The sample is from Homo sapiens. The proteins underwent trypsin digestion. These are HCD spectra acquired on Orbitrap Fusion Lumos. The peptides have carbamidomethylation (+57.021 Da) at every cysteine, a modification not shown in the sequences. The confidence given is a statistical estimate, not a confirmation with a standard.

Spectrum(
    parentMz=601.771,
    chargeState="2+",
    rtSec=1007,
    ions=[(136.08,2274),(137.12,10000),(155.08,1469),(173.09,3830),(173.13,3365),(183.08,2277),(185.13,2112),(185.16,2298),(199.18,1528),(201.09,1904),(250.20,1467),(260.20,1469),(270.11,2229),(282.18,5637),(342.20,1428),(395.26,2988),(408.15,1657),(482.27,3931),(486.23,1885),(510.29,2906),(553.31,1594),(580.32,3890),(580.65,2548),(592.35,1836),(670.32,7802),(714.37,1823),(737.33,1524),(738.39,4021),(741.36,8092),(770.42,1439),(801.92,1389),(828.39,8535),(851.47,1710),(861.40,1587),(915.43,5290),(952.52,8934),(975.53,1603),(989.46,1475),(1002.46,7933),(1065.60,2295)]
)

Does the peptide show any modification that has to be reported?
The answer is yes: a heavy SILAC label on R11.

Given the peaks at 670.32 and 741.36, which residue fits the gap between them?
Peak-to-peak difference 71.04; matches alanine (A), residue mass 71.04.

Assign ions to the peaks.
m/z 185.13: y1 +R(+10.01)
m/z 282.18: y2 +P
m/z 395.26: y3 +L
m/z 510.29: y4 +D
m/z 670.32: y5 +C
m/z 741.36: y6 +A
m/z 828.39: y7 +S
m/z 915.43: y8 +S
m/z 1002.46: y9 +S
m/z 201.09: b2 +EA
m/z 183.08: b2-H2O
m/z 270.11: b3-H2O
m/z 173.09: a2

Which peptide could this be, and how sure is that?
EASSSACDLPR(+10.01)
Confidence: 99%
Other possibilities: none found